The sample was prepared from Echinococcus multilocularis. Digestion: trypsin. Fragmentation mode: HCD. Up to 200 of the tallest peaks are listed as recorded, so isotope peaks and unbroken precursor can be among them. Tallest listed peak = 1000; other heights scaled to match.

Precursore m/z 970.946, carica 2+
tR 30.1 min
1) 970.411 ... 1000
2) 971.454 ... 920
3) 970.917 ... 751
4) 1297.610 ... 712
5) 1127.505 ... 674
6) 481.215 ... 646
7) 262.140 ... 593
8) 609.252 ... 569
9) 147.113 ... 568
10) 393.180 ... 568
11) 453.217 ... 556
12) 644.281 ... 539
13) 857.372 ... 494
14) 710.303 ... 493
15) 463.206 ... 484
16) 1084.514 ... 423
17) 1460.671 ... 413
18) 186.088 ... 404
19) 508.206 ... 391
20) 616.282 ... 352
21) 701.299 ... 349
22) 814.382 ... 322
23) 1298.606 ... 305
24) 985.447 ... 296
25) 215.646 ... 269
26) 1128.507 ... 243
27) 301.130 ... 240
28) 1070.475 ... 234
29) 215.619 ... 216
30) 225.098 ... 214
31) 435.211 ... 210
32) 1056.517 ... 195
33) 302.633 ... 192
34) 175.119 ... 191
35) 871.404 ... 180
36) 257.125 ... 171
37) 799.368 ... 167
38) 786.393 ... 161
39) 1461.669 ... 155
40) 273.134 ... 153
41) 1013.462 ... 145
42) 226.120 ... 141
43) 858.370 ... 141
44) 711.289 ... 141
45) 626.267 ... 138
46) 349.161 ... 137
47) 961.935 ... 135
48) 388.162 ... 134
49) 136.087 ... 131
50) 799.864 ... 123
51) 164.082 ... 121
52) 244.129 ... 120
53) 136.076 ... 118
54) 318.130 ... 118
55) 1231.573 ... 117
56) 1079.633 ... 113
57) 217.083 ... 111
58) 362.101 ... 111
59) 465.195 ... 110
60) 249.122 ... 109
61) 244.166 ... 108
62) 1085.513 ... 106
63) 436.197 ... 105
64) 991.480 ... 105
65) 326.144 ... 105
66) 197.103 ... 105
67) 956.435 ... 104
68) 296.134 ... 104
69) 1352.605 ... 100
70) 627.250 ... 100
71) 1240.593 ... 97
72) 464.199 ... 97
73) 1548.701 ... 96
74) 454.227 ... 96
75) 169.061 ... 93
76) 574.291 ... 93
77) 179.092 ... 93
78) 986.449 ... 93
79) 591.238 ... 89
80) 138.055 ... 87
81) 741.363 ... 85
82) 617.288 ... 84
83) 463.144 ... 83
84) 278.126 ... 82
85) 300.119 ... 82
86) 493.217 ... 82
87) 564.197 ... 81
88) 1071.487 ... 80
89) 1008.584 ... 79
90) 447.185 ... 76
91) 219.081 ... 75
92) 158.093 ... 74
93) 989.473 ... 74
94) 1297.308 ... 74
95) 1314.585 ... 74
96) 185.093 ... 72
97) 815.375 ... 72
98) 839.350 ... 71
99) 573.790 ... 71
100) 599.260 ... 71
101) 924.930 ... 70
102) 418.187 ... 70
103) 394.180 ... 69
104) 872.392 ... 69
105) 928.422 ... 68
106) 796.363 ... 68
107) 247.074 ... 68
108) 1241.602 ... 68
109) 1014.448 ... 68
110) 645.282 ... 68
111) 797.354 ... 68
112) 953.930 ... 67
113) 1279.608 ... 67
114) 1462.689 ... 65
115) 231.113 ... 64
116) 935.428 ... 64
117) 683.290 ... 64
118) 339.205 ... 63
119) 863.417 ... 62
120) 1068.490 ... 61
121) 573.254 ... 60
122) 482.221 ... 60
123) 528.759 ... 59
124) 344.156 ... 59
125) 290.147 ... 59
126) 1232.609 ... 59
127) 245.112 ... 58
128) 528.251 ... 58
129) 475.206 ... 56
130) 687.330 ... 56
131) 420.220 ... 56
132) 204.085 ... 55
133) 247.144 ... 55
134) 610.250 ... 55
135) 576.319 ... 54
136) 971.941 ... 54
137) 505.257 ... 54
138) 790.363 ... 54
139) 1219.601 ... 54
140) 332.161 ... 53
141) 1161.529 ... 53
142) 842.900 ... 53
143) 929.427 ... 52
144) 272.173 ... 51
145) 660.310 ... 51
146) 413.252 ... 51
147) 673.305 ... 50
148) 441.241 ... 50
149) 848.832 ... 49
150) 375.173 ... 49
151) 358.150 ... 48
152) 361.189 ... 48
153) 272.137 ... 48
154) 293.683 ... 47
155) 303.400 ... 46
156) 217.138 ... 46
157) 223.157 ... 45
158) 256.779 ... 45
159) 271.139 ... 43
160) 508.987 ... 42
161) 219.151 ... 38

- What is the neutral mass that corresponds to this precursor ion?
  Neutral mass = 2 × (m/z − 1.00728) = 1939.877 Da.

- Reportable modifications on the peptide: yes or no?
  Negative.

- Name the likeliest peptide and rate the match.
  1) ANASHYGLGGGVFTTDMDK (firm)

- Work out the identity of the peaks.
  immonium Y = 136.076, y1 = 147.113, a2 = 158.093, b2-NH3 = 169.061, b2 = 186.088, int(SH-CO) = 197.103, int(TD) = 217.083, int(DM-CO) = 219.081, int(VF-CO) = 219.151, int(SH) = 225.098, int(FT-H2O) = 231.113, y2-H2O = 244.129, y2-NH3 = 245.112, int(DM) = 247.074, int(VF) = 247.144, int(FT) = 249.122, b3 = 257.125, y2 = 262.140, int(GGGV) = 271.139, int(HY-CO) = 273.134, int(ASH-H2O) = 278.126, int(ASH) = 296.134, int(TTD-H2O) = 300.119, int(HY) = 301.130, int(TTD) = 318.130, b4-H2O = 326.144, b4 = 344.156, int(HYG) = 358.150, int(GGVF) = 361.189, int(DMD) = 362.101, y3-H2O = 375.173, int(SHY) = 388.162, y3 = 393.180, y3 M+1 = 394.180, a5 = 453.217, b5-H2O = 463.206, int(FTTD) = 465.195, b5 = 481.215, b5 M+1 = 482.221, y4 = 508.206, y5-H2O = 591.238, y5 = 609.252, y5 M+1 = 610.250, a6 = 616.282, a6 M+1 = 617.288, b6-H2O = 626.267, b6-NH3 = 627.250, b6 = 644.281, b6 M+1 = 645.282, a7 = 673.305, b7-H2O = 683.290, b7 = 701.299, y6 = 710.303, a8 = 786.393, y15-H2O^2+ = 790.363, b8-H2O = 796.363, b8-NH3 = 797.354, y15^2+ = 799.368, y15^2+ M+1 = 799.864, b8 = 814.382, y7-H2O = 839.350, y7 = 857.372, y7 M+1 = 858.370, b9 = 871.404, b10 = 928.422, b10 M+1 = 929.427, y18^2+ = 935.428, y8 = 956.435, precursor-H2O^2+ = 961.935, b11 = 985.447, b11 M+1 = 986.449, y9 = 1013.462, a12 = 1056.517, y10 = 1070.475, y10 M+1 = 1071.487, b12 = 1084.514, b12 M+1 = 1085.513, y11 = 1127.505, y11 M+1 = 1128.507, b13 = 1231.573, y12 = 1240.593, y12 M+1 = 1241.602, y13-H2O = 1279.608, y13 = 1297.610, y13 M+1 = 1298.606, y14 = 1460.671, y14 M+1 = 1461.669, b16 = 1548.701

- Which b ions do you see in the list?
  b2, b3, b4, b5, b6, b7, b8, b9, b10, b11, b12, b13 and b16.

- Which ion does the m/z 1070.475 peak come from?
  At m/z 1070.475: y10, corresponding to the last 10 residues (GGVFTTDMDK), charge 1+.